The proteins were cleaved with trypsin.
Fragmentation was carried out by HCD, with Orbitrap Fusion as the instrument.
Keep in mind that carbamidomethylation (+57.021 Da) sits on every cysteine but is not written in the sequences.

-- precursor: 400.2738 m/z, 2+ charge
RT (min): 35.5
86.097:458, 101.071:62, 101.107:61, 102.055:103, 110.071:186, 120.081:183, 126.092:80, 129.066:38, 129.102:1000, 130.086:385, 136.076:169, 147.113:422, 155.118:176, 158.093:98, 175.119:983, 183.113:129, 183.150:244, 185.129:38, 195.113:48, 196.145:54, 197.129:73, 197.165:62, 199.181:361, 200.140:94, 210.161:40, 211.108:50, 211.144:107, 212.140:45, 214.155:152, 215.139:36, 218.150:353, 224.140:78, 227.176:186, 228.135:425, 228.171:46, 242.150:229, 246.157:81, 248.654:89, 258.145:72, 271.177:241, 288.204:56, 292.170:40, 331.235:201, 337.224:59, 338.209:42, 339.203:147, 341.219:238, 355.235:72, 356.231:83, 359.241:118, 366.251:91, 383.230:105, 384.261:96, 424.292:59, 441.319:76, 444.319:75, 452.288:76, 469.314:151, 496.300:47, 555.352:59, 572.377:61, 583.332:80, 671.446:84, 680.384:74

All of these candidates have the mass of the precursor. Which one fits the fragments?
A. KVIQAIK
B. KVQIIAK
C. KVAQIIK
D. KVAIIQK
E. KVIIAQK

KVQIIAK, candidate B. Matched b and y ions stand at 6 for A, 9 for B, 4 for C, 4 for D and 4 for E.

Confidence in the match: 99%
Peak annotations: immonium L/I (86.097); immonium Q (101.071); a1 (101.107); y1-H2O (129.102); y1-NH3 (130.086); y1 (147.113); y2-H2O (200.140); b2-H2O (210.161); b2-NH3 (211.144); y2 (218.150); b2 (228.171); y3 (331.235); b3-NH3 (339.203); internal VQI (341.219); internal QII (355.235); b3 (356.231); a4 (441.319); y4 (444.319); b4-NH3 (452.288); b4 (469.314); y5-NH3 (555.352); y5 (572.377); y6 (671.446)